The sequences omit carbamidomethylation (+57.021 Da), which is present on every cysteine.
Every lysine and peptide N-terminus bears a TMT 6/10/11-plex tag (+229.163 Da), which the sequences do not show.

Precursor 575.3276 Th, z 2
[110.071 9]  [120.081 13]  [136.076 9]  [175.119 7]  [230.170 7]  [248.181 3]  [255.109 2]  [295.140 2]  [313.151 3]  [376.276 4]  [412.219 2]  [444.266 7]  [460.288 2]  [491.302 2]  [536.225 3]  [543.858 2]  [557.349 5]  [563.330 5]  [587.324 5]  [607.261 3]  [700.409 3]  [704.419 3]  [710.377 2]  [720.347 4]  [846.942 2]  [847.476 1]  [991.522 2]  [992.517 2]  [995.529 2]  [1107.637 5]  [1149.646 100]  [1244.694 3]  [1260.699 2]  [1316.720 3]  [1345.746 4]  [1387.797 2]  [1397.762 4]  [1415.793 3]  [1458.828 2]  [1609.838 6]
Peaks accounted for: 120.081: imm. F | 175.119: y1 | 230.170: cleaved tag | 563.330: y4 | 587.324: b3 | 700.409: b4 | 847.476: b5 | 1149.646: p
Suggested sequence: LEDLFQR
Confidence in the match: probable
Other possibilities: none close
Modified residues: only the fixed ones
Precursor mass error: +1.2 ppm
Intensity explained: 57%
Backbone bonds with an ion: 4 of 6
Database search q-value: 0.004
Protein: Lysophospholipase D GDPD3 (GDPD3, Q7L5L3)
Position in protein: 135-141
Species: Homo sapiens
Neutral mass: 1148.641 Da
Residues the ladder does not order: L1-D3

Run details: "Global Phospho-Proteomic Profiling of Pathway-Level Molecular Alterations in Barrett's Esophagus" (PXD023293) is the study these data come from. Species: Homo sapiens. Digest: trypsin. What were the spectra measured on? Q Exactive HF-X. Fragments with a clear isotope pattern were recalculated as singly charged ions.